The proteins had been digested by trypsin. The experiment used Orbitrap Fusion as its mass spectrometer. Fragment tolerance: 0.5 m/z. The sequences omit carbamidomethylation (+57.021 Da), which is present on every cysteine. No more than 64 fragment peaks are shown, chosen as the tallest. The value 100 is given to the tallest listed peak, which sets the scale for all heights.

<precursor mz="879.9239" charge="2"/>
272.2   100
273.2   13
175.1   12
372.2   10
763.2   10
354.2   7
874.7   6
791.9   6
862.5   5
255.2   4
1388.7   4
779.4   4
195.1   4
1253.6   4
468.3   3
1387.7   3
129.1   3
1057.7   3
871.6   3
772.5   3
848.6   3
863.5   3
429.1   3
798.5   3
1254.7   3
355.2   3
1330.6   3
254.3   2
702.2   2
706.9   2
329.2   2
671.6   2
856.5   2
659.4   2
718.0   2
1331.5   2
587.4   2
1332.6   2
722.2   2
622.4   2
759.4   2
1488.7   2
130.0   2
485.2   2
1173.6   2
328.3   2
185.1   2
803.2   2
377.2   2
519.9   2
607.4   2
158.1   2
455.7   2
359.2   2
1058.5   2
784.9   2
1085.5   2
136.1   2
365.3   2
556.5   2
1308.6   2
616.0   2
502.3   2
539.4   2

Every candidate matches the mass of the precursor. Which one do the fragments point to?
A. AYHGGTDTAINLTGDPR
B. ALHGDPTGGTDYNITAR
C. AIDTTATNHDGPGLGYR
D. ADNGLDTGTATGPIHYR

The answer is A. Per candidate, the matched b and y ions number 14 for A, 3 for B, 4 for C and 3 for D.

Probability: 0.99
Interpreted peaks: 136.1 imm. Y, 175.1 y(1), 254.3 y(2)-H2O, 255.2 y(2)-NH3, 272.2 y(2), 354.2 b(3)-H2O, 372.2 b(3), 429.1 b(4), 468.3 b(5)-H2O, 587.4 b(6), 702.2 b(7), 763.2 y(15)++, 772.5 y(7), 856.5 b(9)-H2O, 1057.7 y(10), 1058.5 y(10) isotope, 1330.6 y(13), 1331.5 y(13) isotope, 1387.7 y(14)